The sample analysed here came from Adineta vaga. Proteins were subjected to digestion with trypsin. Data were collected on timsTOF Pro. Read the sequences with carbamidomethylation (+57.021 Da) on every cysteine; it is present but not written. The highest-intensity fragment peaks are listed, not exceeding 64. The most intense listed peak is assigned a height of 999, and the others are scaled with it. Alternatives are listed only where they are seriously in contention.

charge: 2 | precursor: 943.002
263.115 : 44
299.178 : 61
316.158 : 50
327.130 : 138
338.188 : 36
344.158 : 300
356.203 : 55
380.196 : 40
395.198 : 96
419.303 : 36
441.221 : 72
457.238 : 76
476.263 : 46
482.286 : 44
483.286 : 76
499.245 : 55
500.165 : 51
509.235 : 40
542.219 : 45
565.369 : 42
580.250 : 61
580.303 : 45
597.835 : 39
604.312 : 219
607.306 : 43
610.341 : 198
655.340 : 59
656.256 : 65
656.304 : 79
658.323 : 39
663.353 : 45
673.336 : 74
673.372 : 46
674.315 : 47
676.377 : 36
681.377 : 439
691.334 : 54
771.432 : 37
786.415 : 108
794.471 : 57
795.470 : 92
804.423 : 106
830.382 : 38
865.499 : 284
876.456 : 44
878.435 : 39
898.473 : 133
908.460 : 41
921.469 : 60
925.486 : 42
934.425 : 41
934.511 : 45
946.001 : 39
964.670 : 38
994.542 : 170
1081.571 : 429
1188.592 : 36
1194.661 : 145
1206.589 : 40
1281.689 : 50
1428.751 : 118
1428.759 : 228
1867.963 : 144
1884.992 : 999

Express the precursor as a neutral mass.
Neutral mass: 1883.989 Da; formula: (m/z − 1.00728) × 2.

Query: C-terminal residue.
Arginine, written R.

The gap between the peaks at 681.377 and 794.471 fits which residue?
The peaks are 113.094 apart, matching leucine or isoleucine (L/I) with residue mass 113.084.

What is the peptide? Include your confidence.
TNQIFSISEAIAQGHIR
Posterior probability: 99%

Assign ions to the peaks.
482.29 [y4], 610.34 [y5], 681.38 [y6], 794.47 [y7], 865.50 [y8], 994.54 [y9], 1081.57 [y10], 1194.66 [y11], 597.84 [y11++], 1281.69 [y12], 1428.76 [y13], 771.43 [y14++], 344.16 [b3], 457.24 [b4], 604.31 [b5], 691.33 [b6], 804.42 [b7], 327.13 [b3-NH3], 673.34 [b6-H2O], 674.32 [b6-NH3], 786.42 [b7-H2O], 316.16 [a3], 1884.99 [prec]